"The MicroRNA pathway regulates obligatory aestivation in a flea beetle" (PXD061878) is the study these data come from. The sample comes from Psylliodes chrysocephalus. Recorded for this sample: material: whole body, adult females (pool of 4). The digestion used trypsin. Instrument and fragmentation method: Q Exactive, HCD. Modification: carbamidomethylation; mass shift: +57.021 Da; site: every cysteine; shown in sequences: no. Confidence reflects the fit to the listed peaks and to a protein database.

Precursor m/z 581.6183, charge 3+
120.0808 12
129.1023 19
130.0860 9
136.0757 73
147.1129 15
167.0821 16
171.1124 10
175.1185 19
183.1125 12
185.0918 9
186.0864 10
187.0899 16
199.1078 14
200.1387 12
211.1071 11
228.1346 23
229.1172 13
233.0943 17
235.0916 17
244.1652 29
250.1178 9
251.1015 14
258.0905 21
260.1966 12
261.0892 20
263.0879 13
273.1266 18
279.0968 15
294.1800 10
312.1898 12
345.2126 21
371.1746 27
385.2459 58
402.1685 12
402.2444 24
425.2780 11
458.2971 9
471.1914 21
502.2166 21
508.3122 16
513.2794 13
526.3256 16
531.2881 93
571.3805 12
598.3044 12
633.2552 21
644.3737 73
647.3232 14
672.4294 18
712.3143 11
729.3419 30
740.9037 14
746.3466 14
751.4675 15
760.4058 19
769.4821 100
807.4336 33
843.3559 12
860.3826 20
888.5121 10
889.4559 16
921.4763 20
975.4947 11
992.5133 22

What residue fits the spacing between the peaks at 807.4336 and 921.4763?
A residue mass of 114.0429, that of asparagine (N), matches the observed gap of 114.0427.

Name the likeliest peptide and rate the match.
EMIDYVANYLENIR 99%

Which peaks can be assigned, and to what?
y1 +R (175.1185), y3 +NI (402.2444), y4 +E (531.2881), y5 +L (644.3737), y6 +Y (807.4336), y7 +N (921.4763), y8 +A (992.5133), b2 +EM (261.0892), y4-H2O (513.2794), y8-NH3 (975.4947), b4-H2O (471.1914), a2 (233.0943), imm(Y) (136.0757)
Apparently also in the isolation window: LNPCLMMIPTLLTPK [z=3] - y1 (147.1129), b2 (228.1346), y2 (244.1652), y3 (345.2126), y4 (458.2971), y5 (571.3805), b5 (598.3044), y6 (672.4294), b6 (729.3419), y7 (769.4821), b7 (860.3826)